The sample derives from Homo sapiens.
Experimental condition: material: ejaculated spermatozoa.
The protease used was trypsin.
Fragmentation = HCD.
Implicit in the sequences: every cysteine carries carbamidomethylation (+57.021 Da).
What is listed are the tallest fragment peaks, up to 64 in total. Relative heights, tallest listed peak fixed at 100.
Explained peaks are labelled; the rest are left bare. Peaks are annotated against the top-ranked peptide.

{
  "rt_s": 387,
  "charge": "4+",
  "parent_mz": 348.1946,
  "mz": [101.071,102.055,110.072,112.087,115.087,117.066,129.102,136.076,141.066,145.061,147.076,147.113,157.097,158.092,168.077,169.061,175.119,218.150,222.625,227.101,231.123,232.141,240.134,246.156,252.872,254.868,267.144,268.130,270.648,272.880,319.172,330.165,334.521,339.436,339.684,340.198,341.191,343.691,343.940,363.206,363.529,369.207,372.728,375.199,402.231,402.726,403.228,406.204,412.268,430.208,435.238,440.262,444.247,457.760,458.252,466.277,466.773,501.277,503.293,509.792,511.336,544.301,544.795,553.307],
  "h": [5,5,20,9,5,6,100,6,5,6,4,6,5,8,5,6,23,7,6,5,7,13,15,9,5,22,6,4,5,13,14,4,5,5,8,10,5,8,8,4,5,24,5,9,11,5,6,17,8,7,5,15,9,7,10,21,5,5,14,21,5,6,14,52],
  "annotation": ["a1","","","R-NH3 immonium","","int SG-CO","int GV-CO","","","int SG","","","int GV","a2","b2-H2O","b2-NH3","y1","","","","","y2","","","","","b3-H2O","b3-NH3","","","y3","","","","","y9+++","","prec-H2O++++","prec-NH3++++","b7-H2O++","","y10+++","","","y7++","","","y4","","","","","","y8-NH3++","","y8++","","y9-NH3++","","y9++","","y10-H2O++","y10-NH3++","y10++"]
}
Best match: QGVSSKRLQSSGR 0.99
PTMs: none
Monoisotopic mass: 1388.7484 Da
Share of listed intensity explained: 60%
Neutral mass: 1388.749 Da
Order taken from the database: Q1-V3, R7-Q9